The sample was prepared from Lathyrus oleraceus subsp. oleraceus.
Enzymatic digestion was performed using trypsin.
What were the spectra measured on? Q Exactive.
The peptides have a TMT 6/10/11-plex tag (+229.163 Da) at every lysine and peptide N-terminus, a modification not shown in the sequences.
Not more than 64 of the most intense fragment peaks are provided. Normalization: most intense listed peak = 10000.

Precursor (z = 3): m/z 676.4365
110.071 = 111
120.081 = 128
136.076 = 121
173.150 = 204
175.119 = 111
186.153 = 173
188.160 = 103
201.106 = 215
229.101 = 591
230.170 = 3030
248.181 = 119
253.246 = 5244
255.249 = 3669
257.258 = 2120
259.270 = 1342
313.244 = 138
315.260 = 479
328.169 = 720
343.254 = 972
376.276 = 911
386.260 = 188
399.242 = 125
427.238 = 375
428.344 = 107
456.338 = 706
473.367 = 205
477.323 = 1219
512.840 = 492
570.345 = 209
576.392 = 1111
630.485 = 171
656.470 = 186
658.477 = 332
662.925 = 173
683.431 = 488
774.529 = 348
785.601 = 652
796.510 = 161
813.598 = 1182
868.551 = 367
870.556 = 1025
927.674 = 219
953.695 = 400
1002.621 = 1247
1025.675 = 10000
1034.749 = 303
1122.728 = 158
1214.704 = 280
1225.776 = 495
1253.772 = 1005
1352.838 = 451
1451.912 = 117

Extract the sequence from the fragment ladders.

Precursor: m/z 676.4365; charge: 3+; neutral mass: 2026.288 Da.

y-ion ladder, read starting at the C-terminus, from H2O plus a proton (19.018):
y1 376.276: +357.258 = K(+229.16)
y2 477.323: +101.047 = T
y3 576.392: +99.069 = V
y5 774.529: +198.137 = perhaps V + V
y7 1002.621: +228.092 = a gap that could be D + L/I, or E + V, or M + P, or N + N
y9 1214.704: +212.083 = a gap that could be D + P
Spacing between the final y ion and MH+: 812.59 = a stretch of undetermined residues

The b-ion series, read from the N-terminus, with a start of 1.007 (one proton):
b1 343.254: +342.247 = L/I with the terminal +229.16
b2 456.338: +113.084 = L/I
b3 813.598: +357.260 = K(+229.16)
b5 1025.675: +212.077 = a gap that could be D + P
b6 1122.728: +97.053 = P
b7 1253.772: +131.044 = M
b8 1352.838: +99.066 = V
b9 1451.912: +99.074 = V
End of the b ladder to MH+ - H2O: 557.37 = a stretch of undetermined residues

That gives LLK(212.077 Da)PMVVVTK; these steps do not settle the rest. I and L are not distinguished.

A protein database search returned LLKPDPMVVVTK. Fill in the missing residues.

- PD: calculated 212.080, observed 212.077
Its calculated mass is 2026.283 Da, and the precursor gives 2026.288.

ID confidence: confident, 99%
Fragment assignments: b5 at 1025.675; whole tag at 230.170; y7 at 1002.621; y2 at 477.323; b3 at 813.598; y3 at 576.392; b7 at 1253.772; b1 at 343.254; y1 at 376.276; internal-PMV at 328.169; b2 at 456.338; a3 at 785.601; internal-PM at 229.101; a7 at 1225.776; internal-LKPD at 683.431; a1 at 315.260; b8 at 1352.838; internal-PMVV at 427.238; y5 at 774.529; y9 at 1214.704; internal-PM-28 at 201.106; internal-KPD at 570.345; b6 at 1122.728; b9 at 1451.912; a2 at 428.344